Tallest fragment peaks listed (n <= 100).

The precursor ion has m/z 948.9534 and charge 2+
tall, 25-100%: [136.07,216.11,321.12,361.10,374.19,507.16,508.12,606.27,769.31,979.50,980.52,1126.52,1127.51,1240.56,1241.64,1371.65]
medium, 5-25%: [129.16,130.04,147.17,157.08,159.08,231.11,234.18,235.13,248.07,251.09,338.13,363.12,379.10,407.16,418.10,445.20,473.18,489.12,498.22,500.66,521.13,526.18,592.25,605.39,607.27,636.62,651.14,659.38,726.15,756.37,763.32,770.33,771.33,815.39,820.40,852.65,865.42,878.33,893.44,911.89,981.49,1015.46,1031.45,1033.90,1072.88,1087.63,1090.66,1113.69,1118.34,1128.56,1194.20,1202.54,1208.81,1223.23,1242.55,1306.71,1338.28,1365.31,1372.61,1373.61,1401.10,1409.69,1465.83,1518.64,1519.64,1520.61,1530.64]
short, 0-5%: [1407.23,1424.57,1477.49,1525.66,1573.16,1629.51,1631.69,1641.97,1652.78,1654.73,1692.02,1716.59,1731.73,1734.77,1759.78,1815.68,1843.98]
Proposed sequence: YSQFMNFPIYVWSSK
Est. probability: 99%
Formula: C92H125N19O23S | Calculated mass: 1895.8916 Da | Share of listed intensity explained: 41% | Bonds covered: 13 of 14 | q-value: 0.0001 | Neutral mass: 1895.892 Da | Order not shown by the fragments: Y1-S2
What each peak is:
147.17	y1+
159.08	imm W
216.11	y2-H2O+
234.18	y2+
251.09	b2+
321.12	y3+
361.10	b3-H2O+
379.10	b3+
489.12	y4-H2O+
498.22	a4+
507.16	y4+
526.18	b4+
606.27	y5+
607.27	y5+ M+1
769.31	y6+
865.42	y7-NH3+
979.50	y8+
1015.46	b8+
1126.52	y9+
1127.51	y9+ M+1
1240.56	y10+
1241.64	y10+ M+1
1371.65	y11+
1518.64	y12+

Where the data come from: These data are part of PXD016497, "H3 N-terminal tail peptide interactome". The sample was prepared from Xenopus laevis. Sample conditions: material: egg extract; extract: biotinylated H3.3 N-terminal tail peptide pull-down, streptavidin beads. Protease: trypsin. Acquisition details: instrument Orbitrap Fusion, fragmentation HCD. Fragment m/z values are accurate only to about 0.5.